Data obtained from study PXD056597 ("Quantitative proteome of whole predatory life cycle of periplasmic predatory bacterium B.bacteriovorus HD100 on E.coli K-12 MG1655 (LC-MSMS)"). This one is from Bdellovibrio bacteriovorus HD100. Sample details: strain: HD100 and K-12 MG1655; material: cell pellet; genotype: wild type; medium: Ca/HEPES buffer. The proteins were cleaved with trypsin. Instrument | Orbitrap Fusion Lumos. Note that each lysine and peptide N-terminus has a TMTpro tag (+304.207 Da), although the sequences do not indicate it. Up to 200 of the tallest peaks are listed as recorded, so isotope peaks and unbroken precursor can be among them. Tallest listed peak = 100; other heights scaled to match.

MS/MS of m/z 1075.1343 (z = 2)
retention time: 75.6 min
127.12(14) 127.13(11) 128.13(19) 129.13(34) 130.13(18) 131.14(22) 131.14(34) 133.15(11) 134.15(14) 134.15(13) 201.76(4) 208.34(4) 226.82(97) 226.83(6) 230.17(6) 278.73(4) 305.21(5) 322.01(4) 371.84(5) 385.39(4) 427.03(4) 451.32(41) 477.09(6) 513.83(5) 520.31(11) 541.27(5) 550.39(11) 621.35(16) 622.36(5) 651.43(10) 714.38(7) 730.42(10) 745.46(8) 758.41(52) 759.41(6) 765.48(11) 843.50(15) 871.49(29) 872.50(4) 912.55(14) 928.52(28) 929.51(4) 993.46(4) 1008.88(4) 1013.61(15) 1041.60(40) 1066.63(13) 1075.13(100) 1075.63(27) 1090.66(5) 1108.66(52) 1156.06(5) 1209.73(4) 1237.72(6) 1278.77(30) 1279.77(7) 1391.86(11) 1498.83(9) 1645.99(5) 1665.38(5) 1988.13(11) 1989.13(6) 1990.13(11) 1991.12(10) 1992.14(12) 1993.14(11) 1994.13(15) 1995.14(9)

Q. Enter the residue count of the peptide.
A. Length: 15 residues.

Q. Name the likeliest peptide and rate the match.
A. {"GGTTHIGLPVFNTVK": "firm, 99%"}

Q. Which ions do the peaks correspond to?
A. 127.12 tag reporter, 127.13 tag reporter, 128.13 tag reporter, 129.13 tag reporter, 130.13 tag reporter, 131.14 tag reporter, 131.14 tag reporter, 133.15 tag reporter, 134.15 tag reporter, 134.15 tag reporter, 305.21 tag ion, 451.32 y1, 520.31 b3, 550.39 y2, 621.35 b4, 622.36 b4 13C, 651.43 y3, 730.42 a5, 758.41 b5, 759.41 b5 13C, 765.48 y4, 843.50 a6, 871.49 b6, 872.50 b6 13C, 912.55 y5, 928.52 b7, 929.51 b7 13C, 1013.61 a8, 1041.60 b8, 1066.63 precursor-17(2+), 1075.13 precursor(2+), 1075.63 precursor(2+) 13C, 1090.66 y7-18, 1108.66 y7, 1209.73 a10, 1237.72 b10, 1278.77 y9, 1279.77 y9 13C, 1391.86 y10, 1498.83 b12

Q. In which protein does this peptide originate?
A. Succinate--CoA ligase [ADP-forming] subunit alpha (sucD, Q6MGW0), residues 44 to 58.

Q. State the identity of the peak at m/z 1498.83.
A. m/z 1498.83 is labelled b12, which refers to the first 12 residues (GGTTHIGLPVFN), charge 1+.